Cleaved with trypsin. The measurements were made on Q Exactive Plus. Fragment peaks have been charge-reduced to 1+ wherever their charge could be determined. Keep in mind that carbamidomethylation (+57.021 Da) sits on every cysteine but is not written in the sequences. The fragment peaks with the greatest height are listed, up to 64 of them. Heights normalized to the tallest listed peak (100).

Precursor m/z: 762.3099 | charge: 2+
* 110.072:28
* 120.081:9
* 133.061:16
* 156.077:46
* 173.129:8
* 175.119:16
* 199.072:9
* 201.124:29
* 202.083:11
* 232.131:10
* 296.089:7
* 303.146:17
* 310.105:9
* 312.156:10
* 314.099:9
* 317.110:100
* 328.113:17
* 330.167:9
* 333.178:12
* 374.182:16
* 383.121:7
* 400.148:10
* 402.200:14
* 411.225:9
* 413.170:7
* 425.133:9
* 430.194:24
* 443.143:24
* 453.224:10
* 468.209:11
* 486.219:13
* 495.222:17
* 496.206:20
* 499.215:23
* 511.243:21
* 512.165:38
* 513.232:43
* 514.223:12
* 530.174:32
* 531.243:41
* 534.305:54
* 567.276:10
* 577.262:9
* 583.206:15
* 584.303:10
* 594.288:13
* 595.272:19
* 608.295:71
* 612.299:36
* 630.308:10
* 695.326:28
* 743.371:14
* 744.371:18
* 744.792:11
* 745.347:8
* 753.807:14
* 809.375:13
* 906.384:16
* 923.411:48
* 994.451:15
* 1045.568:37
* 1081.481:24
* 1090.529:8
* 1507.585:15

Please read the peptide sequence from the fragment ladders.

Precursor at m/z 762.3099 and 2+, hence neutral mass 1522.605 Da.

y ions read from the C-terminal end; the starting point is water plus a proton (19.018):
y1 156.077: +137.059 = H
y2 303.146: +147.069 = F
y3 374.182: +71.036 = A
y4 511.243: +137.061 = H
y5 608.295: +97.052 = P
y6 695.326: +87.031 = S
y7 809.375: +114.049 = N
y8 923.411: +114.036 = N
y9 994.451: +71.040 = A
y10 1081.481: +87.030 = S
From the last y ion to the intact peptide (MH+): 442.13 = residues not identified by this step

The b series goes from the N-terminus, and its starting value is a proton (1.007):
b(n) 199.072: +198.065 = residues not identified by this step
b(n) 328.113: +129.041 = E
b(n) 443.143: +115.030 = D
b(n) 530.174: +87.031 = S

These steps get as far as <198.065>EDSANNSPHAFH, leaving the gaps open.

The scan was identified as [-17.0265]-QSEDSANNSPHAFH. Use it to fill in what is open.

[-17.0265]-QS accounts for the 198.065 gap (calc. 198.064).
Calculated mass 1522.607 Da; observed 1522.605 Da.

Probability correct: 0.99
Ion assignments:
imm(H) 110.072
imm(F) 120.081
y1 156.077
b2 199.072
NS internal 202.083
y2 303.146
b3-H2O 310.105
b3 328.113
y3 374.182
b4-H2O 425.133
b4 443.143
PHAF internal 453.224
y4 511.243
b5-H2O 512.165
b5 530.174
b6-H2O 583.206
y5 608.295
y6 695.326
precursor-NH3++ 753.807
y7 809.375
y8-NH3 906.384
y8 923.411
y9 994.451
y10 1081.481